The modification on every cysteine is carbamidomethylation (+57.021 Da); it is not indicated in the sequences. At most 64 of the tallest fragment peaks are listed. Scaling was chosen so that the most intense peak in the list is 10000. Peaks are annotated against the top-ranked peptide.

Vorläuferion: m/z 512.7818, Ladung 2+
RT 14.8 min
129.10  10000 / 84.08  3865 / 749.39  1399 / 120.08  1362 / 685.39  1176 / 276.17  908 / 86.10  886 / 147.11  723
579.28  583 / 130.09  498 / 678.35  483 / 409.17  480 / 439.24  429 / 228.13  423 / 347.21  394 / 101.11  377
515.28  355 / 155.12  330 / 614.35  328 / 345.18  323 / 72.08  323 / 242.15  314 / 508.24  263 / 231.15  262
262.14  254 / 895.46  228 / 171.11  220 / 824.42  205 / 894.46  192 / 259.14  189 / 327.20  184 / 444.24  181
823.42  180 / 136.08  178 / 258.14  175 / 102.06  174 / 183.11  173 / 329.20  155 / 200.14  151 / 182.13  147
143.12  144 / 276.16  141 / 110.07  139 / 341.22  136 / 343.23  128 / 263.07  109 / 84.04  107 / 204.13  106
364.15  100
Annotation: 147.11 = y1, 262.14 = y2, 409.17 = y3, 508.24 = y4, 579.28 = y5, 678.35 = y6, 749.39 = y7, 439.24 = y8²⁺, 276.17 = b2, 347.21 = b3, 129.10 = y1-H2O, 130.09 = y1-NH3, 345.18 = y3-CH4SO, 444.24 = y4-CH4SO, 515.28 = y5-CH4SO, 614.35 = y6-CH4SO, 685.39 = y7-CH4SO, 259.14 = b2-NH3, 329.20 = b3-H2O, 242.15 = internal AVA, 341.22 = internal AVAV, 72.08 = Imm-V, 84.08 = Imm-K-NH3, 101.11 = Imm-K, 120.08 = Imm-F
Peptide: FKAVAVM(ox)DK - 99%
Elemental formula: C46H77N11O13S
Calculated monoisotopic mass: 1023.5423 Da
Share of listed intensity explained: 83%
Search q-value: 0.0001
Protein match: Pyruvate flavodoxin/ferredoxin oxidoreductase domain protein (Cthe_2392, A3DI15)
Position in protein: 313-321
Organism: Acetivibrio thermocellus
Order taken from the database: none

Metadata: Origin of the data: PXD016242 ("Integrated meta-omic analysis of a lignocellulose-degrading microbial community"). Sample details: organism: SEM1b microbial consortium (Ruminiclostridium thermocellum, Coprothermobacter proteolyticus, Methanothermobacter thermautotrophicus and others); material: cells from culture; medium: spruce cellulose medium; time: 23 h. Cleavage enzyme: trypsin. Instrument used: Q Exactive. Fragmentation used: HCD.